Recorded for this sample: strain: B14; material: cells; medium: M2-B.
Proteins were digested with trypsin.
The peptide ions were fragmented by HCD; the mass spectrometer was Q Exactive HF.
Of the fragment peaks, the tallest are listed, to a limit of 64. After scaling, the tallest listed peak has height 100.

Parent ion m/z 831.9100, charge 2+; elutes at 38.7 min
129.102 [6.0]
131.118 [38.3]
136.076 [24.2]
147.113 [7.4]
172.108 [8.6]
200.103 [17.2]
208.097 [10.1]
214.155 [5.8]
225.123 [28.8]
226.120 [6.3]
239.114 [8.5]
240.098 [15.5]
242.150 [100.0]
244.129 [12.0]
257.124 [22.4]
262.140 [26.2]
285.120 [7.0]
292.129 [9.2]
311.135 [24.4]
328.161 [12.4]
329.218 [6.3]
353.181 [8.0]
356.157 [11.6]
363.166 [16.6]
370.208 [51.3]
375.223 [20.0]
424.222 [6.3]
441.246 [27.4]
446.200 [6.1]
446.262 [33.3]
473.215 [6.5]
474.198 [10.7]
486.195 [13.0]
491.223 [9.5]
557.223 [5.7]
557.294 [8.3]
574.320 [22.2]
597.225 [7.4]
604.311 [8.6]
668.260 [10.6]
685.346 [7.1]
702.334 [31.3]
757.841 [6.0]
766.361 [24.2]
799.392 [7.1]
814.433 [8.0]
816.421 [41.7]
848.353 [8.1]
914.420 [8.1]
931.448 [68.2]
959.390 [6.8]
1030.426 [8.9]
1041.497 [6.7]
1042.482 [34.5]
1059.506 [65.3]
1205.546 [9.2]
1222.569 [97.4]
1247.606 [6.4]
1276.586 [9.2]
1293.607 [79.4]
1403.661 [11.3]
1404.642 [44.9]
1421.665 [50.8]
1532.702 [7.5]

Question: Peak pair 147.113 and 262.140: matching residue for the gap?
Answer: The match is serine (S) with formylation: gap 115.027, residue mass 115.027.

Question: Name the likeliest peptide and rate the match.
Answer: {"IQQAYQDNQQALS(fo)K": "90%"}

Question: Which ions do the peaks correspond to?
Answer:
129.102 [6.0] [y1-H2O+]
131.118 [38.3] [unknown]
136.076 [24.2] [imm Y]
147.113 [7.4] [y1+]
172.108 [8.6] [int(QA-CO)]
200.103 [17.2] [int(QA)]
208.097 [10.1] [unknown]
214.155 [5.8] [a2+]
225.123 [28.8] [b2-NH3+]
226.120 [6.3] [unknown]
239.114 [8.5] [unknown]
240.098 [15.5] [unknown]
242.150 [100.0] [b2+]
244.129 [12.0] [y2-H2O+]
257.124 [22.4] [int(QQ)]
262.140 [26.2] [y2+]
285.120 [7.0] [unknown]
292.129 [9.2] [int(YQ)]
311.135 [24.4] [unknown]
328.161 [12.4] [int(QQA)]
329.218 [6.3] [unknown]
353.181 [8.0] [b3-NH3+]
356.157 [11.6] [unknown]
363.166 [16.6] [int(QAY)]
370.208 [51.3] [b3+]
375.223 [20.0] [y3+]
424.222 [6.3] [b4-NH3+]
441.246 [27.4] [b4+]
446.200 [6.1] [unknown]
446.262 [33.3] [y4+]
473.215 [6.5] [unknown]
474.198 [10.7] [unknown]
486.195 [13.0] [int(QDNQ)]
491.223 [9.5] [int(QQAY)]
557.223 [5.7] [unknown]
557.294 [8.3] [y5-NH3+]
574.320 [22.2] [y5+]
597.225 [7.4] [unknown]
604.311 [8.6] [b5+]
668.260 [10.6] [unknown]
685.346 [7.1] [y6-NH3+]
702.334 [31.3] [y12-H2O++]
757.841 [6.0] [unknown]
766.361 [24.2] [y13-H2O++]
799.392 [7.1] [y7-NH3+]
814.433 [8.0] [unknown]
816.421 [41.7] [y7+]
848.353 [8.1] [unknown]
914.420 [8.1] [y8-NH3+]
931.448 [68.2] [y8+]
959.390 [6.8] [unknown]
1030.426 [8.9] [unknown]
1041.497 [6.7] [y9-H2O+]
1042.482 [34.5] [y9-NH3+]
1059.506 [65.3] [y9+]
1205.546 [9.2] [y10-NH3+]
1222.569 [97.4] [y10+]
1247.606 [6.4] [unknown]
1276.586 [9.2] [y11-NH3+]
1293.607 [79.4] [y11+]
1403.661 [11.3] [y12-H2O+]
1404.642 [44.9] [y12-NH3+]
1421.665 [50.8] [y12+]
1532.702 [7.5] [y13-NH3+]